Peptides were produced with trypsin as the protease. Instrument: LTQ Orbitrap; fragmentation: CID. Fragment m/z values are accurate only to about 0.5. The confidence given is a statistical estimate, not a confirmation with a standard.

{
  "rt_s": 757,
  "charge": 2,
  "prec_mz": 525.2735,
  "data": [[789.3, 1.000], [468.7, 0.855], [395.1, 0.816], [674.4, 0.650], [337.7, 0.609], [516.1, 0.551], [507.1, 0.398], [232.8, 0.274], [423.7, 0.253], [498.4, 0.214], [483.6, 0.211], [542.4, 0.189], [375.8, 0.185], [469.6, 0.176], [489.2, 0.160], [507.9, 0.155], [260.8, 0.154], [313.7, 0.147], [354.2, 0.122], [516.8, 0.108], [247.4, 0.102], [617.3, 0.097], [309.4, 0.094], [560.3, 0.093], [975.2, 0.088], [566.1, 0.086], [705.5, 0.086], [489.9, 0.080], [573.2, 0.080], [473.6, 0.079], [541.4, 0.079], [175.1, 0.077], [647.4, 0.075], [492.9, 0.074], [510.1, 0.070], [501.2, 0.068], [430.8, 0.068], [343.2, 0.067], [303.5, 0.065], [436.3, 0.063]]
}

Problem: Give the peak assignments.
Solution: {"y1": 175.1, "y4": 560.3, "y5": 617.3, "y5 2+": 309.4, "y6": 674.4, "y6 2+": 337.7, "y7": 789.3, "y7 2+": 395.1, "y8 2+": 468.7, "precursor-H2O 2+": 516.1}

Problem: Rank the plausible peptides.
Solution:
- LFDGGEQKR	very strong, 99%